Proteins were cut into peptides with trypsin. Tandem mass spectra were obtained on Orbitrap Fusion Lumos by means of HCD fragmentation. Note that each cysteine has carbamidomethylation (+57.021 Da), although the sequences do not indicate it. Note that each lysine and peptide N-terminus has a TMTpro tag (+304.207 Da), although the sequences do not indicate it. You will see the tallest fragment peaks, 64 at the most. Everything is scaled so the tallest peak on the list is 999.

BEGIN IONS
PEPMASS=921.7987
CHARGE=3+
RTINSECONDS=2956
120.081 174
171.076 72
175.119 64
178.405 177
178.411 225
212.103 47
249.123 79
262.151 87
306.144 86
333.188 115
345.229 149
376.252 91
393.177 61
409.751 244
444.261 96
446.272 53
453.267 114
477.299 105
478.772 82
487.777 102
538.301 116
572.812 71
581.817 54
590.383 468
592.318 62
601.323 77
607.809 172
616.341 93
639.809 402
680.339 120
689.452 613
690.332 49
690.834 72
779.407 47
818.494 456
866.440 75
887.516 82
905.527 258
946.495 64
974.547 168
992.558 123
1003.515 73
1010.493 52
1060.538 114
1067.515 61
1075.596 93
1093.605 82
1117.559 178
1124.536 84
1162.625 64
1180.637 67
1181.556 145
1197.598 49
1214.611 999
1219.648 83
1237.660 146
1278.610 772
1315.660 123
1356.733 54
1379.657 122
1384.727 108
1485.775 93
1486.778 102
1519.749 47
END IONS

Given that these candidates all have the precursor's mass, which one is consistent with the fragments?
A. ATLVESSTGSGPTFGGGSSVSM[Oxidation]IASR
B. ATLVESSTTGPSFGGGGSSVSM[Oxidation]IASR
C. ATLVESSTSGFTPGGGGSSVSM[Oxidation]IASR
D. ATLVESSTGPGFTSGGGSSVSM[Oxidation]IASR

ATLVESSTSGFTPGGGGSSVSM[Oxidation]IASR, choice C. Matching b and y ions: 19 for A, 19 for B, 27 for C and 18 for D.

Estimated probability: 99%
Peak annotations:
1214.611	y14-64
1278.610	y14
689.452	b4
590.383	b3
818.494	b5
639.809	y14^2+
905.527	b6
1117.559	y13-64
120.081	imm. F
607.809	y14-64^2+
974.547	b7-18
1237.660	b10
1181.556	y13
1315.660	y15-64
992.558	b7
1379.657	y15
680.339	y6
333.188	y3
1060.538	y12-64
1384.727	b11
477.299	b2
1486.778	b12 M+1
1485.775	b12
616.341	y6-64
1075.596	b8-18
376.252	b1
262.151	y2
306.144	internal GFT
1124.536	y12
1219.648	b10-18
887.516	b6-18
1093.605	b8
249.123	internal FT
866.440	y8
1003.515	y11-64
690.834	y15^2+ M+1
1180.637	b9
1162.625	b9-18
946.495	y10-64
175.119	y1
1067.515	y11
393.177	internal TSGF
1356.733	a11
446.272	y4
1010.493	y10
690.332	y15^2+
779.407	y7
1519.749	y17-64
212.103	internal PGG